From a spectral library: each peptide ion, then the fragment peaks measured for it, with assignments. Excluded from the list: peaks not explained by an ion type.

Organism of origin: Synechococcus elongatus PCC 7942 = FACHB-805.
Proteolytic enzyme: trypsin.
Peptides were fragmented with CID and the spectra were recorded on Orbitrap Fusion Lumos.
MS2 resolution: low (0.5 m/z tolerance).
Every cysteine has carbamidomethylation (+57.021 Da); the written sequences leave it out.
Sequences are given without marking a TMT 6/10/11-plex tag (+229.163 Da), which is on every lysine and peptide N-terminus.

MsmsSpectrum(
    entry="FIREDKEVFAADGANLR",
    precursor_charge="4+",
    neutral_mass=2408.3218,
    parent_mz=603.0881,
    mz=[445.9,472.4,473.4,493.0,530.4,531.4,542.0,565.7,589.0,627.6,645.4,646.6,670.3,708.5,716.4,717.5,760.6,787.4,788.5,847.7,934.6,935.6,1033.6],
    h=[60,8,9,11,63,20,26,42,25,100,18,29,10,41,24,9,40,10,6,12,8,4,10],
    ann=["b5²⁺","b2-H2O","y4","b8³⁺","y5","y5 13C","b9³⁺","b10³⁺","y14³⁺ or b11³⁺","b12³⁺","y6","b3 or b13³⁺","b14³⁺","b15³⁺","y7","y7 13C","y12²⁺","y8","y8 13C","b10²⁺","y9","y9 13C","y10"]
)
Estimated confidence: firm

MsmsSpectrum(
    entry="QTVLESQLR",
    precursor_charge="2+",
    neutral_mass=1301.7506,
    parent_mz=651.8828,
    mz=[330.2,358.3,359.3,416.4,431.5,441.2,459.3,473.4,503.4,504.4,540.5,558.4,632.4,642.7,671.6,672.8,745.4,746.5,800.6,801.6,844.5,845.5,870.5,887.6,945.6,946.7,997.6,1015.6,1128.7],
    h=[14,32,6,6,6,7,21,6,91,26,8,26,20,51,42,7,35,6,100,27,25,11,8,8,57,35,17,29,7],
    ann=["a1","b1","b1 13C","y3","a2","b2-H2O","b2","y8²⁺","y4","y4 13C","b3-H2O","b3","y5","p-H2O²⁺","b4","b4 13C","y6","y6 13C","b5","b5 13C","y7","y7 13C","b6-NH3","b6","y8","y8 13C","b7-H2O","b7","b8"]
)
Estimated confidence: firm

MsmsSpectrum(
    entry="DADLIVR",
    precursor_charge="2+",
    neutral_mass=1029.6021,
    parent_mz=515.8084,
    mz=[158.0,175.1,345.2,416.2,500.3,501.3,506.5,531.3,532.3,644.4,645.3,686.4,687.4,757.4,856.4,857.4],
    h=[8,30,26,8,100,28,51,56,14,14,7,34,13,17,24,8],
    ann=["y1-NH3","y1","b1","b2","y4","y4 13C","p-H2O²⁺","b3","b3 13C","b4","b4 13C","y6","y6 13C","b5","b6","b6 13C"]
)
Estimated confidence: firm

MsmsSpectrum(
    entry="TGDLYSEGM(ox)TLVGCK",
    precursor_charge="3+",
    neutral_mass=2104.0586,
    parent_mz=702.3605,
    mz=[376.3,377.4,536.4,537.3,593.4,594.4,600.4,616.4,642.0,651.0,664.1,692.5,693.5,707.7,748.1,757.1,776.7,779.5,780.5,785.7,805.5,806.5,848.5,865.8,906.6,1052.6,1199.6,1300.7,1413.8],
    h=[13,2,21,5,100,20,8,5,38,19,2,54,17,17,38,80,9,29,10,21,4,2,3,8,2,3,2,2,2],
    ann=["y1","y1 13C","y2","y2 13C","y3","y3 13C","b9²⁺","b4","b10-H2O²⁺","b10²⁺","y10²⁺","y4","y4 13C","b11²⁺","b12-H2O²⁺","b12²⁺","b13-H2O²⁺","b5","b5 13C","b13²⁺","y5","y5 13C","b6-H2O","b14²⁺","y6","b8","b9","b10","b11"]
)
Estimated confidence: firm

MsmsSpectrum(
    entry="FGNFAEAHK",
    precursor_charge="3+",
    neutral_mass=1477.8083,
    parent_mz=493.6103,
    mz=[257.1,292.7,348.2,357.2,376.2,383.7,392.8,434.4,448.1,487.5,513.3,514.3,548.3,549.5,584.4,585.4,695.3,696.4,713.5,766.4,767.4,895.5,896.5,966.4,967.5],
    h=[49,46,22,7,100,24,8,4,10,48,75,13,21,4,28,6,40,14,14,32,9,36,10,36,10],
    ann=["y2²⁺","y3²⁺","b4²⁺ or y4-H2O²⁺","y4²⁺","y1","b5²⁺ or y5-H2O²⁺","y5²⁺","b2","b6²⁺","p-H2O³⁺","y2","y2 13C","b3","b3 13C","y3","y3 13C","b4","b4 13C","y4","b5","b5 13C","b6","b6 13C","b7","b7 13C"]
)
Estimated confidence: firm